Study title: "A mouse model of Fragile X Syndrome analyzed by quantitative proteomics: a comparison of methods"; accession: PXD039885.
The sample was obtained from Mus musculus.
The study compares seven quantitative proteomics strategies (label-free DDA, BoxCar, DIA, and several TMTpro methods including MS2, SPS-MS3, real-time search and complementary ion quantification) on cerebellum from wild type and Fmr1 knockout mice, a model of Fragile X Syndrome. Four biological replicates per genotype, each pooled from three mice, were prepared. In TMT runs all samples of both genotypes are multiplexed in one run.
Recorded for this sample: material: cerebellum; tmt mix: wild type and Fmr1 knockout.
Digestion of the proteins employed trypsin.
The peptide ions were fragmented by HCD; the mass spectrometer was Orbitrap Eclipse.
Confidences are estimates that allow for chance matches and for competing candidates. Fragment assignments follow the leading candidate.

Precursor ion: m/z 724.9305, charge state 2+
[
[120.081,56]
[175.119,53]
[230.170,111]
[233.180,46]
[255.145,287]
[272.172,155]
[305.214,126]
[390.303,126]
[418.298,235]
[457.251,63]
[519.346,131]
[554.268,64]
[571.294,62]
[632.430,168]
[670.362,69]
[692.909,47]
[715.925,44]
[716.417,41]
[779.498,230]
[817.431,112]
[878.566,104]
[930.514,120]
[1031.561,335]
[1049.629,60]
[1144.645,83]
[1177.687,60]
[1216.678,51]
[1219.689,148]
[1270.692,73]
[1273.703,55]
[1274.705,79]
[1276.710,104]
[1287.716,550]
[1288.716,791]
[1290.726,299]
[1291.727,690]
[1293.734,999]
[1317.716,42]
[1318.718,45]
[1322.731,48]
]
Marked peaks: {"y1 +R": 175.119, "y2 +P": 272.172, "y4 +GQ": 457.251, "y5 +N": 571.294, "y6 +V": 670.362, "y7 +F": 817.431, "y8 +L": 930.514, "y9 +T": 1031.561, "b1 +[TMTpro]-L": 418.298, "b2 +T": 519.346, "b3 +L": 632.430, "b4 +F": 779.498, "b5 +V": 878.566, "b7 +NG": 1049.629, "b8 +Q": 1177.687, "y2-NH3": 255.145, "y5-NH3": 554.268, "a1": 390.303, "p-H2O^2": 715.925, "p-NH3^2": 716.417, "immonium F": 120.081, "whole tag": 305.214}
Peptide candidates: {"[TMTpro]-LTLFVNGQPR": 0.99}
Modifications: a TMTpro tag on the N-terminus
Matched intensity: 39%
Source protein: TFG protein (Tfg, Q9Z1A1)
Organism: Mus musculus
Measured neutral mass: 1447.846 Da
Residues whose order the peaks leave open: none